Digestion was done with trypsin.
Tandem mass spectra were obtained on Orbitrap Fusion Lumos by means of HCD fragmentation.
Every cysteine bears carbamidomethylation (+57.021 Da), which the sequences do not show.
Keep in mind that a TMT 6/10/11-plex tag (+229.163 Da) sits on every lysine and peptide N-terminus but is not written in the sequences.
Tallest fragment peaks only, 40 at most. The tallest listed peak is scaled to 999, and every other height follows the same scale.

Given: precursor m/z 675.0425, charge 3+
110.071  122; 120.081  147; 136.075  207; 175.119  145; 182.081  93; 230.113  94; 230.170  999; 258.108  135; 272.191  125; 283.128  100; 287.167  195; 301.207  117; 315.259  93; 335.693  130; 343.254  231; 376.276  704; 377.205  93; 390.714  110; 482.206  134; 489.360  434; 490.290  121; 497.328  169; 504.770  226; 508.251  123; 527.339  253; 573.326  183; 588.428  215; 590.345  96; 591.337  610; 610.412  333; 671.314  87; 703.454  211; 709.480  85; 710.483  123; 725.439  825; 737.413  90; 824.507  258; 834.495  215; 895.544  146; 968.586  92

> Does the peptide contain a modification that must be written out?
Yes. Mods: oxidation on M1 and oxidation on M6.

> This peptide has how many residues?
Residue count: 14.

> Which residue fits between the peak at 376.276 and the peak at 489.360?
gap=113.084; residue=leucine or isoleucine (L/I); residue mass=113.084

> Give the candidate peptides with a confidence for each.
M(ox)LTPPM(ox)GTVMDVLK
Confidence in the match: 98%
Runners-up: none in contention

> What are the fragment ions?
230.170: cleaved tag
376.276: y1
591.337: b3
489.360: y2
527.339: b3-CH4SO
588.428: y3
834.495: y5
703.454: y4
573.326: b3-H2O
490.290: b2
377.205: b1

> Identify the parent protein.
Transforming growth factor-beta-induced protein ig-h3 (TGFBI, O11780), residues 497 to 510; the same sequence is also encoded elsewhere (other genes: 13).